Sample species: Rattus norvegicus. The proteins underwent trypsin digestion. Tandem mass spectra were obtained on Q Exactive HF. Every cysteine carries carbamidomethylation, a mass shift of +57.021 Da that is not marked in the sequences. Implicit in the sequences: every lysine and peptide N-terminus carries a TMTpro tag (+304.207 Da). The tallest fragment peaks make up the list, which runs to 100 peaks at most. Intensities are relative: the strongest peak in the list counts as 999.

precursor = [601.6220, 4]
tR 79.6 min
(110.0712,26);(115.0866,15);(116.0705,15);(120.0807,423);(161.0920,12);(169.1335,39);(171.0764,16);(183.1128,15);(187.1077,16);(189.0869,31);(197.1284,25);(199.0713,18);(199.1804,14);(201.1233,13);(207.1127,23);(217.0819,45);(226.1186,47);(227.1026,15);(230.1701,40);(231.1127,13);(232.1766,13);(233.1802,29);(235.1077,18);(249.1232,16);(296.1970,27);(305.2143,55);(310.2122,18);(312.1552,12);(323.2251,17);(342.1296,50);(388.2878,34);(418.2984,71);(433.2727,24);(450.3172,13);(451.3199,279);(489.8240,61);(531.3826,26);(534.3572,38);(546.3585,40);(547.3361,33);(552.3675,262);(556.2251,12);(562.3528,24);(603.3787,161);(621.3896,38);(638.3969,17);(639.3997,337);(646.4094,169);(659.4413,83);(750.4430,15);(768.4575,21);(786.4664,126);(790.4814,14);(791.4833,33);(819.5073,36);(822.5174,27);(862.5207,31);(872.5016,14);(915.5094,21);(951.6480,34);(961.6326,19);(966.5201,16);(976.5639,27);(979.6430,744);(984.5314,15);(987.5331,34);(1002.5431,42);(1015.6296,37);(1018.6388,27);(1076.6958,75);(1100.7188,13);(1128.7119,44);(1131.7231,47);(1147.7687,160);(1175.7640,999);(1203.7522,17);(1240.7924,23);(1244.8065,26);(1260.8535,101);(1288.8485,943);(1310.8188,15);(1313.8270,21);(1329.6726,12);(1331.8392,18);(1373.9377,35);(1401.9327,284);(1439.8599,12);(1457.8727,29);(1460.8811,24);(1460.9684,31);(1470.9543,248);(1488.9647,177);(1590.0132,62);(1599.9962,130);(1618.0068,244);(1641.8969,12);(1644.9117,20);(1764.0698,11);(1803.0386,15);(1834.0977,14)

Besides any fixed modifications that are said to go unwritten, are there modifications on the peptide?
No, there is none to report.

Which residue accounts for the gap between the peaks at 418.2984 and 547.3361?
It works out to 129.0377, which fits glutamate (E) (residue mass 129.0426).

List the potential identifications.
LEKPVLLSEFSTK (prob. 0.99)

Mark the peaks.
imm. F (120.0807) | int ST-CO (161.0920) | int PV-CO (169.1335) | int ST-H2O (171.0764) | int LS-H2O (183.1128) | int ST (189.0869) | int PV (197.1284) | int SE-H2O (199.0713) | int LS (201.1233) | int FS-CO (207.1127) | int SE (217.0819) | int FS (235.1077) | intact tag (305.2143) | int PVL (310.2122) | b(1) (418.2984) | y(1) (451.3199) | y(2)-H2O (534.3572) | b(2) (547.3361) | y(2) (552.3675) | int EK (562.3528) | y(3)-H2O (621.3896) | y(3) (639.3997) | y(4)-H2O (768.4575) | y(4) (786.4664) | y(5) (915.5094) | a(3) (951.6480) | b(3)-H2O (961.6326) | b(3) (979.6430) | y(6)-H2O (984.5314) | y(6) (1002.5431) | b(4) (1076.6958) | a(5) (1147.7687) | b(5) (1175.7640) | a(6) (1260.8535) | b(6) (1288.8485) | a(7) (1373.9377) | b(7) (1401.9327) | a(8) (1460.9684) | b(8)-H2O (1470.9543) | b(8) (1488.9647) | a(9) (1590.0132) | b(9)-H2O (1599.9962) | b(9) (1618.0068) | b(11)-H2O (1834.0977)

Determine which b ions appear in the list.
b1, b2, b3, b4, b5, b6, b7, b8 and b9.

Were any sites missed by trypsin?
There are none.

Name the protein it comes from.
Protein phosphatase 1 regulatory inhibitor subunit 16B (Ppp1r16b, D4AA72), residues 403 to 415; number of other genes with the same peptide: 1.